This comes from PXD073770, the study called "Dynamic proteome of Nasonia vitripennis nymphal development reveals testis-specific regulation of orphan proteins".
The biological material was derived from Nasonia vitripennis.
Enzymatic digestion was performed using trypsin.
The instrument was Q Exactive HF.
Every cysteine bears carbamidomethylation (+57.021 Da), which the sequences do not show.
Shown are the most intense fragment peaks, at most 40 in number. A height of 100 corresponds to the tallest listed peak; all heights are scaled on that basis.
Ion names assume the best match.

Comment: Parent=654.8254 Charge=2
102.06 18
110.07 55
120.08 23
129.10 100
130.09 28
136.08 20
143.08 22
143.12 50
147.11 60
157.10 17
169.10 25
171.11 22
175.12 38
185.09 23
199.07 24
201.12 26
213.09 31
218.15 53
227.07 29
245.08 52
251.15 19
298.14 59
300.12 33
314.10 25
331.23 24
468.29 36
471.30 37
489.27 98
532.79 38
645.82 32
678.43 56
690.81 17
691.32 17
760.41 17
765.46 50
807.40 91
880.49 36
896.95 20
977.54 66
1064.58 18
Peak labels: 147.11: y1, 218.15: y2, 331.23: y3, 468.29: y4, 678.43: y6, 765.46: y7, 880.49: y8, 977.54: y9, 489.27: y9^2, 1064.58: y10, 532.79: y10^2, 245.08: b2, 129.10: y1-H2O, 130.09: y1-NH3, 201.12: y2-NH3, 227.07: b2-H2O, 314.10: b3-H2O, 102.06: a1, 645.82: parent-H2O^2, 157.10: internal-SP-CO, 185.09: internal-SP, 213.09: internal-PD, 251.15: internal-IH, 300.12: internal-DSP, 110.07: imm. H
Sequence: EDSPDSPIHIAK, almost certain, 99%
Calculated monoisotopic mass: 1307.6357 Da
Explained intensity: 68%
Backbone bonds with an ion: 9 of 11
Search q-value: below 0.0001
From protein: Nodal modulator 1 (100118729, A0A7M7H8G7)
Residues: 1039-1050
Protein's organism: Nasonia vitripennis
Measured neutral mass: 1307.636 Da
Order not shown by the fragments: E1-D2, P7-I8